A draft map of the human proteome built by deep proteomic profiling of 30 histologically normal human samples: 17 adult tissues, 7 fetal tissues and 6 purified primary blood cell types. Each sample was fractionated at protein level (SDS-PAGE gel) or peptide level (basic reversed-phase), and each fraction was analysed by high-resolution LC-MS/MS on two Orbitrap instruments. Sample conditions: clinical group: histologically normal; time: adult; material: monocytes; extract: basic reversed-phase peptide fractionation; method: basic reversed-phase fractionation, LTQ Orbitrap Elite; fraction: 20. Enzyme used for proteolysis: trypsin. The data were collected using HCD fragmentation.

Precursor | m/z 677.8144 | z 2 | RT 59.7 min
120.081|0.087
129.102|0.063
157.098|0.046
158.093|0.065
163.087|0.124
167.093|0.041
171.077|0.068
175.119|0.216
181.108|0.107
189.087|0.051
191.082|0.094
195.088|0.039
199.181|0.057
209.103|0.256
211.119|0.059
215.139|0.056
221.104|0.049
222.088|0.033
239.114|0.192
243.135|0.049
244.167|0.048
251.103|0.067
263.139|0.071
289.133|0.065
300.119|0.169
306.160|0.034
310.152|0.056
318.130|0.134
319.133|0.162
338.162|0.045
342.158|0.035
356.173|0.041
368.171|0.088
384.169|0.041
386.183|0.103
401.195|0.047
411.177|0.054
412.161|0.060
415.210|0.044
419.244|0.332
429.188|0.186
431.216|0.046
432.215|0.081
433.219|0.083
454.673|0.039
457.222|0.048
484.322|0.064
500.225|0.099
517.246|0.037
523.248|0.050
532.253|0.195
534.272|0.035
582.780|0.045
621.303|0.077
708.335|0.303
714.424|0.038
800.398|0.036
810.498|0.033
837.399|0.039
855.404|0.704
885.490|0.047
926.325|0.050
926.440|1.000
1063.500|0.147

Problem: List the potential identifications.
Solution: {"[Carbamyl]-FTHAFSSDLMR": "99%"}

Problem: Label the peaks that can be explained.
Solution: immonium F 120.081 | y1-NH3+ 158.093 | a1+ 163.087 | y1+ 175.119 | int. HA-CO 181.108 | b1+ 191.082 | int. HA 209.103 | int. TH-CO 211.119 | int. TH-H2O 221.104 | int. TH 239.114 | y2-NH3+ 289.133 | y2+ 306.160 | int. THA 310.152 | int. HAF 356.173 | a3+ 401.195 | y3+ 419.244 | b3+ 429.188 | int. THAF 457.222 | b4+ 500.225 | y4-NH3+ 517.246 | y9-H2O++ 523.248 | y9++ 532.253 | y4+ 534.272 | y10++ 582.780 | y5+ 621.303 | y6+ 708.335 | y7-H2O+ 837.399 | y7+ 855.404 | y8+ 926.440 | y9+ 1063.500

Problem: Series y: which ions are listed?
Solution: y1, y2, y3, y4, y5, y6, y7, y8, y9 and y10.

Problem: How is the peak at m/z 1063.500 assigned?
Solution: The m/z 1063.500 peak is y9+, meaning the last 9 residues (HAFSSDLMR), charge 1+.

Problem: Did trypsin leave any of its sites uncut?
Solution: None.